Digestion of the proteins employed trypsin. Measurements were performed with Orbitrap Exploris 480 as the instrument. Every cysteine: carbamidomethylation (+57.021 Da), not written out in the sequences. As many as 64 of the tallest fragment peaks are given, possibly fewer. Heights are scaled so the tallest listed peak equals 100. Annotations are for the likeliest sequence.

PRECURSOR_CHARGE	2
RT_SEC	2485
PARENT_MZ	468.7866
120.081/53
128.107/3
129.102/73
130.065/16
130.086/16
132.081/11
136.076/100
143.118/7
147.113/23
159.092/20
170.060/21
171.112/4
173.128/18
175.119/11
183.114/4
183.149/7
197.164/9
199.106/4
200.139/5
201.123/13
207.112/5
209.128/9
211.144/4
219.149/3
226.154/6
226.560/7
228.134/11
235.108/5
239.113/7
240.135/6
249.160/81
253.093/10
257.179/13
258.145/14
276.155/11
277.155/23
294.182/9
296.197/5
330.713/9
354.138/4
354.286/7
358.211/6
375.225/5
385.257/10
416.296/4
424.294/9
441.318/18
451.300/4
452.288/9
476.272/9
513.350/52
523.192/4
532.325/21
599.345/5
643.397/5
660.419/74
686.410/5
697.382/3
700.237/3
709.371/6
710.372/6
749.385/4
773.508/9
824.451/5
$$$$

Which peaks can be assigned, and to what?
m/z 120.081: imm(F)
m/z 129.102: y1-H2O
m/z 130.086: y1-NH3
m/z 136.076: imm(Y)
m/z 147.113: y1
m/z 183.149: int. PI-CO
m/z 211.144: int. PI
m/z 249.160: a2
m/z 257.179: y4++
m/z 277.155: b2
m/z 330.713: y5++
m/z 358.211: int. IFP
m/z 416.296: y3
m/z 513.350: y4
m/z 643.397: y5-NH3
m/z 660.419: y5
m/z 773.508: y6

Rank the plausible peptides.
YIFPIRK
Conf.: almost certain, 98%

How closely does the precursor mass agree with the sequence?
By calculation the m/z is 468.7869, which means an error of -0.7 ppm.

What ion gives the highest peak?
The signal at m/z 136.076 is annotated imm(Y): the immonium ion of tyrosine.